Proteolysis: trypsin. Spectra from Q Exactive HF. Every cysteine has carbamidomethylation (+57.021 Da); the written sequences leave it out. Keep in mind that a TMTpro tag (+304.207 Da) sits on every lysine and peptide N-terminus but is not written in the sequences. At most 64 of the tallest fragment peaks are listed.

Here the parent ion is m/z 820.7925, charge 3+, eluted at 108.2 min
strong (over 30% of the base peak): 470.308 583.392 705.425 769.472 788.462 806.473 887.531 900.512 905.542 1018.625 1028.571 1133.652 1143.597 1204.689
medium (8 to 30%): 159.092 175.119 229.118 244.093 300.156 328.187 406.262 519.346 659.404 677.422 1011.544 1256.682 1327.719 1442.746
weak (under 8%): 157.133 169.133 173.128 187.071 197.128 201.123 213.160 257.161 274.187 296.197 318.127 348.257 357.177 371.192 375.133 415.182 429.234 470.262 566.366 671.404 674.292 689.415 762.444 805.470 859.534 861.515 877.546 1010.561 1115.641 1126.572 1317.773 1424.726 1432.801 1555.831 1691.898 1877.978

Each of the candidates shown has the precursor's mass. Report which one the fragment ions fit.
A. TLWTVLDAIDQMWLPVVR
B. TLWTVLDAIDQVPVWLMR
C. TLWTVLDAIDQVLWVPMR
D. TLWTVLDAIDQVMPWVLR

The answer is A. Tally of matched b and y ions: 24 for A, 18 for B, 18 for C and 18 for D.

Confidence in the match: 99%
Marked peaks:
| m/z | ion |
|---|---|
| 159.092 | imm W |
| 169.133 | int(PV-CO) |
| 173.128 | int(TV-CO) |
| 175.119 | y1+ |
| 187.071 | int(DA) |
| 197.128 | int(PV) |
| 201.123 | int(TV) |
| 213.160 | int(VL) |
| 229.118 | int(LD) |
| 244.093 | int(DQ) |
| 257.161 | y2-NH3+ |
| 274.187 | y2+ |
| 296.197 | int(PVV) |
| 300.156 | int(LDA) |
| 318.127 | int(MW) |
| 328.187 | int(VLD) |
| 357.177 | int(IDQ) |
| 375.133 | int(DQM) |
| 406.262 | b1+ |
| 415.182 | int(DAID) |
| 429.234 | int(TVLD) |
| 470.308 | y4+ |
| 519.346 | b2+ |
| 566.366 | y5-NH3+ |
| 583.392 | y5+ |
| 705.425 | b3+ |
| 769.472 | y6+ |
| 788.462 | b4-H2O+ |
| 806.473 | b4+ |
| 877.546 | a5+ |
| 887.531 | b5-H2O+ |
| 900.512 | y7+ |
| 905.542 | b5+ |
| 1011.544 | y8-NH3+ |
| 1018.625 | b6+ |
| 1028.571 | y8+ |
| 1115.641 | b7-H2O+ |
| 1126.572 | y9-NH3+ |
| 1133.652 | b7+ |
| 1143.597 | y9+ |
| 1204.689 | b8+ |
| 1256.682 | y10+ |
| 1317.773 | b9+ |
| 1327.719 | y11+ |
| 1424.726 | y12-H2O+ |
| 1432.801 | b10+ |
| 1442.746 | y12+ |
| 1555.831 | y13+ |
| 1691.898 | b12+ |
| 1877.978 | b13+ |